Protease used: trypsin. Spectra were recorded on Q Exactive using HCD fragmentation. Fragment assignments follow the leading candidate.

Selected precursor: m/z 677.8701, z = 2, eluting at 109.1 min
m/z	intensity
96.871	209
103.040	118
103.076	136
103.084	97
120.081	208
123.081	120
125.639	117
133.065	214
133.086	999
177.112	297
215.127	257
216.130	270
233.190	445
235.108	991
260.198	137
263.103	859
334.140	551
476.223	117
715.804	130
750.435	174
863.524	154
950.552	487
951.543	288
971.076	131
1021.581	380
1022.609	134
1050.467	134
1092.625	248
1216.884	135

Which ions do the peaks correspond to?
a(2)	235.11
b(2)	263.10
b(3)	334.14
y(8)	950.55
y(9)	1021.58
y(10)	1092.63
imm(F)	120.08
y(6)	750.44
y(7)	863.52
y(2)	260.20

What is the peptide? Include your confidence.
DFAASLLDYVLK
Confidence in the match: 0.99
Alternatives: none close

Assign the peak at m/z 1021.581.
m/z 1021.581 is labelled y(9), which refers to the last 9 residues (ASLLDYVLK), charge 1+.

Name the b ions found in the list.
b2 and b3.

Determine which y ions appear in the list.
y2, y6, y7, y8, y9 and y10.

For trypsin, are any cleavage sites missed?
There are none.